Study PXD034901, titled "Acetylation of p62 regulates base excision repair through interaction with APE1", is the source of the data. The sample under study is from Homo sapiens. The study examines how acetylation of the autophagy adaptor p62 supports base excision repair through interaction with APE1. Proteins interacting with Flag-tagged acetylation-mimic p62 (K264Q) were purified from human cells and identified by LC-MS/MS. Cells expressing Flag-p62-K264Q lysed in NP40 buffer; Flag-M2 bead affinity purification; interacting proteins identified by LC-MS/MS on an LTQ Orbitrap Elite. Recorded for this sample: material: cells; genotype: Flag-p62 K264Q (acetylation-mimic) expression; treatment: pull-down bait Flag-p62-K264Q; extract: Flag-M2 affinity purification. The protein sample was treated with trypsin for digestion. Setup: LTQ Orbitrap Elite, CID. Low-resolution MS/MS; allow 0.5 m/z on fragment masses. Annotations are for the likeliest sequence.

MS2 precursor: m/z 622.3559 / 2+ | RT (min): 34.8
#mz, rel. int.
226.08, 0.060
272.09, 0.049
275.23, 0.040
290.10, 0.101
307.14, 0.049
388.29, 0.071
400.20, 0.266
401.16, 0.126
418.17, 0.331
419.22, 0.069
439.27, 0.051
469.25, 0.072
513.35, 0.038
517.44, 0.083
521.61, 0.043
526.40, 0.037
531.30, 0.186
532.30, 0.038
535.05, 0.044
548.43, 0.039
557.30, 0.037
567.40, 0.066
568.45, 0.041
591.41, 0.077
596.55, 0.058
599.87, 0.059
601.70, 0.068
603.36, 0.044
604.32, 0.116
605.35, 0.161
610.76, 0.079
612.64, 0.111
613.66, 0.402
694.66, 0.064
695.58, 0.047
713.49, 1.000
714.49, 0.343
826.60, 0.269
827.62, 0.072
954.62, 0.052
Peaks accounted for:
272.09 b2-H2O
275.23 y2
290.10 b2
388.29 y3
400.20 b3-H2O
418.17 b3
419.22 b3+i
513.35 b4-H2O
517.44 y4
531.30 b4
532.30 b4+i
613.66 prec-H2O^2
713.49 y6
714.49 y6+i
826.60 y7
827.62 y7+i
954.62 y8
Peptide candidates:
1. (fo)-FNQLPVELKK	fair, 80%
Observed mass: 1242.697 Da